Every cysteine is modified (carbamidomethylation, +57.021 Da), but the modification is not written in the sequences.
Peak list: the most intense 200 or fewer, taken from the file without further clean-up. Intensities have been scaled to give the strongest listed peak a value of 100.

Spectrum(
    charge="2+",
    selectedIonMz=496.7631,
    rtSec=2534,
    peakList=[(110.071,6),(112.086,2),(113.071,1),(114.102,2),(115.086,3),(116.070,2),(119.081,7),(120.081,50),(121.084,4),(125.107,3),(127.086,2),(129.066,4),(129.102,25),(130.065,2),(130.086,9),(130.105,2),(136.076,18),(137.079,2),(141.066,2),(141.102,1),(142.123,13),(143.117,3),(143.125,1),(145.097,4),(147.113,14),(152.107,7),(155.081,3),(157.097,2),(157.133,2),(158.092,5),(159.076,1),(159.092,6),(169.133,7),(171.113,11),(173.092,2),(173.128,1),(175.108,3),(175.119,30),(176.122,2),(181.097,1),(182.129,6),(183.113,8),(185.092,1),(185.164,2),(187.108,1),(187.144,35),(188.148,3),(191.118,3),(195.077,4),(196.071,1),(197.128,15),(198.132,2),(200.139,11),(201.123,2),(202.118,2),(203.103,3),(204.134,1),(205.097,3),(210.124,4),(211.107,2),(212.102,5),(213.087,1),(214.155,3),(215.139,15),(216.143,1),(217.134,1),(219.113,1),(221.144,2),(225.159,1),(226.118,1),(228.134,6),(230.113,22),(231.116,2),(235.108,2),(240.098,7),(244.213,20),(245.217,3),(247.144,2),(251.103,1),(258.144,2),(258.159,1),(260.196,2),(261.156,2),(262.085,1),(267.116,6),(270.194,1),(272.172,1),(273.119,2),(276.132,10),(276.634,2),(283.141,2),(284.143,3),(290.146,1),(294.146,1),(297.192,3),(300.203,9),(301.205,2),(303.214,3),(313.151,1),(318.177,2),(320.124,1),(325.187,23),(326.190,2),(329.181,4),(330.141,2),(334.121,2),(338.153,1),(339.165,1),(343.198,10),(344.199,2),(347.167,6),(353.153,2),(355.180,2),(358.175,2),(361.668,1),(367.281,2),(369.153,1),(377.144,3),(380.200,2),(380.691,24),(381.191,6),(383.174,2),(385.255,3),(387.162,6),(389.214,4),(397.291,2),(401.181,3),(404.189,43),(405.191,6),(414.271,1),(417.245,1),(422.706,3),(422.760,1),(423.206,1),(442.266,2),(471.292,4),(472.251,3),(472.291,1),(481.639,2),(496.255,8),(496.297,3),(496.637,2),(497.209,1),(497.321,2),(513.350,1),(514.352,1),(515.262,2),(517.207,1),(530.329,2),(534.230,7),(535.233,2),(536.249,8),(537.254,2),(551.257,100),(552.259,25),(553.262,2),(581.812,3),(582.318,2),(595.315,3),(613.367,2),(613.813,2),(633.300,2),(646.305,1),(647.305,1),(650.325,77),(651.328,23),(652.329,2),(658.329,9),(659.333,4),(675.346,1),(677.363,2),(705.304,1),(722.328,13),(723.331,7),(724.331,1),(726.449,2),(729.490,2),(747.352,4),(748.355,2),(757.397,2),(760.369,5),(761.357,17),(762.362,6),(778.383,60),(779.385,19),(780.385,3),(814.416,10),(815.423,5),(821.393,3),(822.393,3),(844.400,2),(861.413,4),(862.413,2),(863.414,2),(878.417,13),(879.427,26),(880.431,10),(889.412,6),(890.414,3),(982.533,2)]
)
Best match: LTQVFGGDR - secure
Modified residues: none; Calculated monoisotopic mass: 991.5087 Da; Error: +3.0 ppm; Bond coverage: 8 of 8; Protein: Serine/threonine-protein phosphatase 2A 55 kDa regulatory subunit B (EHI_148170, C4LSY7); Protein's organism: Entamoeba histolytica; Precursor neutral mass: 991.512 Da; Order not shown by the fragments: none
Fragment matches: y5 (551.257), y6 (650.325), y7 (778.383), imm(F) (120.081), y4 (404.189), a2 (187.144), y1 (175.119), y8 (879.427), y5 isotope (552.259), y7-H2O^2 (380.691), b3-H2O (325.187), y6 isotope (651.328), internal TQ (230.113), y7 isotope (779.385), y7-NH3 (761.357), b2 (215.139), b2-H2O (197.128), internal QV-CO (200.139), y5^2 (276.132), b3 (343.198), y8 isotope (880.431), y5-NH3 (534.230), y7-NH3 isotope (762.362), y3 (347.167), y4-NH3 (387.162), y7-H2O^2 isotope (381.191), y4 isotope (405.191), internal QV (228.134), y7-H2O (760.369), internal TQ-H2O (212.102), y1-NH3 (158.092), internal TQV (329.181), y8-H2O (861.413), imm(F) isotope (121.084), y7 2nd isotope (780.385), internal FGGD (377.144), a2 isotope (188.148), internal FG (205.097), y8-H2O isotope (862.413), y5 2nd isotope (553.262), b3-H2O isotope (326.190), y5-NH3 isotope (535.233), imm(R-NH3) (112.086), y8-H2O 2nd isotope (863.414), y2-NH3 (273.119), b2-H2O isotope (198.132), y3-NH3 (330.141), y5^2 isotope (276.634), b4 (442.266), y6 2nd isotope (652.329), y6-NH3 (633.300), y1 isotope (176.122), internal TQ-CO (202.118), internal VF (247.144), internal TQ isotope (231.116), b3 isotope (344.199), y2 (290.146), a4 (414.271), b2 isotope (216.143)

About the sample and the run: The biological source of the sample is Entamoeba histolytica HM-1:IMSS. Recorded for this sample: strain: HM-1:IMSS; material: trophozoites; genotype: empty vector (pEhEx-HA mock); treatment: DSP crosslinking; medium: BIS medium; extract: anti-HA co-immunoprecipitation eluate. The protein sample was treated with trypsin for digestion. MS used: Orbitrap Fusion Lumos.